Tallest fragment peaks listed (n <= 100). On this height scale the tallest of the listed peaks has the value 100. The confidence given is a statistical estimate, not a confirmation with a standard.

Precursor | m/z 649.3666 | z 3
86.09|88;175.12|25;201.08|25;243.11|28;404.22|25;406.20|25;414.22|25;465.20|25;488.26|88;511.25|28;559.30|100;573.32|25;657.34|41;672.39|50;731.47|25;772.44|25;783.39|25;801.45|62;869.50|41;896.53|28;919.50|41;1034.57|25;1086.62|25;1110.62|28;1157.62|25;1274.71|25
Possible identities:
- EIGTSDKEILTSRIIDR | fairly confident
Precursor mass error: +15.4 ppm
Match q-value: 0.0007
From protein: Polyribonucleotide nucleotidyltransferase 1, mitochondrial (PNPT1, Q8TCS8)
Precursor neutral mass: 1945.078 Da
Ion assignments: 86.09 immonium L/I; 175.12 y1; 201.08 b4^2; 243.11 b2; 406.20 y10^3; 488.26 b5; 672.39 y5; 731.47 b7; 772.44 b14^2; 1086.62 b10 or y9; 1274.71 b12

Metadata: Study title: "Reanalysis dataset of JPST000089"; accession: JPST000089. The origin of the sample is Homo sapiens. Fibroblast protein digest analysed without prefractionation on a 2 m monolithic silica C18 capillary column, TripleTOF 5600; searched with ProteinPilot, X!Tandem and Comet against UniProt/Swiss-Prot human, 1% FDR by target-decoy. The sample: strain: TIG-120; material: dermal fibroblast cells. Digested with trypsin. The data come from TripleTOF 5600. Fragment tolerance: 0.5 m/z.